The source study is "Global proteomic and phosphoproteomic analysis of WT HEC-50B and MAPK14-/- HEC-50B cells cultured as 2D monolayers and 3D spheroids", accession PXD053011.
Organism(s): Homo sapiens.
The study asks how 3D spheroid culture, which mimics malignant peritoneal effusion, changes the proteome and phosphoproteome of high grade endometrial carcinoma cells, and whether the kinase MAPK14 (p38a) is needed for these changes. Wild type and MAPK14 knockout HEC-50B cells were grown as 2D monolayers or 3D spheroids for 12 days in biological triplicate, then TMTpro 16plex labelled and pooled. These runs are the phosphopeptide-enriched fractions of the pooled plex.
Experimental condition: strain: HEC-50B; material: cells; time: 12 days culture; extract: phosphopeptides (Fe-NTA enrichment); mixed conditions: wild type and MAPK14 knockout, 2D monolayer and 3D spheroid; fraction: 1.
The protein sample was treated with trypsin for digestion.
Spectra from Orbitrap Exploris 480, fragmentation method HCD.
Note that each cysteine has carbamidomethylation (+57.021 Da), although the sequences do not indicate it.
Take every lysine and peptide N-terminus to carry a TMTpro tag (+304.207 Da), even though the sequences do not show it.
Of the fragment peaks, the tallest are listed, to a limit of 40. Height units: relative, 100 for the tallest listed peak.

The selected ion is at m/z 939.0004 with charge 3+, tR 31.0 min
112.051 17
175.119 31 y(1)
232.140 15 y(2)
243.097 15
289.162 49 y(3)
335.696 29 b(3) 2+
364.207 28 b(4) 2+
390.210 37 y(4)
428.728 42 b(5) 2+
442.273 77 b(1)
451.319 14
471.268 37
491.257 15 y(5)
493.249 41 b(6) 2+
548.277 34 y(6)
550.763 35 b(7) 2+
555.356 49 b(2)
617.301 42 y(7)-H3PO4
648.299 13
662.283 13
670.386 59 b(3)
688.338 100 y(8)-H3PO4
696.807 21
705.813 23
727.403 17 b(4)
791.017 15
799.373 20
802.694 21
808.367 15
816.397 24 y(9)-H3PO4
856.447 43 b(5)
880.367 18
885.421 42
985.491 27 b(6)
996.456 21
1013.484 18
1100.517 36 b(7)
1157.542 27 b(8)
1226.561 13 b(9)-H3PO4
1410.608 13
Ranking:
1. HLDGEEDGS[Phospho]S[Phospho]DQS[Phospho]QAS[Phospho]GTTGGR (90%)
PTMs: phosphorylation on S9, phosphorylation on S10, phosphorylation on S13 and phosphorylation on S16; Elemental formula: C91[13C]7H160N30[15N]2O56P4; Protein's organism: Homo sapiens; Neutral mass: 2813.979 Da; Order not fixed by the main ion series: S9-S16